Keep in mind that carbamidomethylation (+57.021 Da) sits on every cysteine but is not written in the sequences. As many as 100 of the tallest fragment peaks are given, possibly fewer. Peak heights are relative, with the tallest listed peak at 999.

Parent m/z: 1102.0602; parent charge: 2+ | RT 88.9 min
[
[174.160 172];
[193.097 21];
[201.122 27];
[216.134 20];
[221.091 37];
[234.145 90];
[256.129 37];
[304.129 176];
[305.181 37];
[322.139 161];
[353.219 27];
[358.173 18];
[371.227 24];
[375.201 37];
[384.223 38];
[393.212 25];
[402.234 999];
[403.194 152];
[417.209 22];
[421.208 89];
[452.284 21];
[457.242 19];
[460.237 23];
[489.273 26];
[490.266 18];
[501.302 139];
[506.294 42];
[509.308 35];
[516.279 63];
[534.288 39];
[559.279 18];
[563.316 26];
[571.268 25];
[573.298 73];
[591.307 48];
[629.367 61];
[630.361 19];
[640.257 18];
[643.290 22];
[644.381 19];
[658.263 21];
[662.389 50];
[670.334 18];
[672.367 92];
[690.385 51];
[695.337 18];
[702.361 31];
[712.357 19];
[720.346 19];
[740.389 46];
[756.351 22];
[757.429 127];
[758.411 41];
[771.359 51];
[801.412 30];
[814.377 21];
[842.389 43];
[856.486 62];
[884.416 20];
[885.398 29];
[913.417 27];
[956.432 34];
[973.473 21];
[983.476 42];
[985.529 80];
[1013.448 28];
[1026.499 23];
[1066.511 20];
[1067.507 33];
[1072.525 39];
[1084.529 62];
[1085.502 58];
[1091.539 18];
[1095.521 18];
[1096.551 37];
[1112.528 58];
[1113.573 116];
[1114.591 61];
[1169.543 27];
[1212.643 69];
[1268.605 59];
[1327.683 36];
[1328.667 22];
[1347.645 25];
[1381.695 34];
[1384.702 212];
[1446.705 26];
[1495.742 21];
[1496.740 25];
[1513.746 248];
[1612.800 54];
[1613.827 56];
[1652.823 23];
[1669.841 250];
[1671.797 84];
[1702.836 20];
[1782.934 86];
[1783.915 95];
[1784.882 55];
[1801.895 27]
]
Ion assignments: y2 +SK = 234.145, y3 +A = 305.181, y4 +P = 402.234, y5 +V = 501.302, y6 +Q = 629.367, y7 +Q = 757.429, y8 +V = 856.486, y9 +E = 985.529, y10 +Q = 1113.573, y11 +V = 1212.643, y12 +D = 1327.683, y13 +G = 1384.702, y14 +E = 1513.746, y15 +V = 1612.800, y16 +G = 1669.841, y17 +L = 1782.934, b2 +GY = 221.091, b3 +T = 322.139, b4 +V = 421.208, b5 +L = 534.288, b6 +G = 591.307, b7 +V = 690.385, b13 = 1347.645, b14 +V = 1446.705, b16 +QQ = 1702.836, b17 +V = 1801.895, y2-H2O = 216.134, y4-H2O = 384.223, y7-NH3 = 740.389, y10-NH3 = 1096.551, y14-H2O = 1495.742, y14-NH3 = 1496.740, y16-NH3 = 1652.823, b3-H2O = 304.129, b4-H2O = 403.194, b5-H2O = 516.279, b6-H2O = 573.298, b7-H2O = 672.367, b8-H2O = 801.412, b10-H2O = 973.473, b11-H2O = 1072.525, b17-H2O = 1783.915, b17-NH3 = 1784.882, a2 = 193.097, a4 = 393.212, a5 = 506.294, a6 = 563.316, a7 = 662.389, int. TV = 201.122, int. PAS = 256.129, int. TVLG = 371.227
Peptide call: GYTVLGVEGDVQEVQQVPASK (firm, 99%)
Molecular formula: C96H155N25O34 | Calculated mass: 2202.1168 Da | Error: -5.0 ppm | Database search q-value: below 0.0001 | Observed mass: 2202.106 Da | Residues whose order the peaks leave open: G1-Y2, S20-K21

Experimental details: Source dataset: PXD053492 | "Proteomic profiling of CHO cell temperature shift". Sample source (organism): Cricetulus griseus. Conditions of this sample: strain: CHO-K1 (monoclonal antibody producing); material: cells; medium: SFM-II; treatment: temperature shift to 31 °C. The peptides come from proteins digested with trypsin. Instrument used: Orbitrap Eclipse. Fragmentation used: HCD.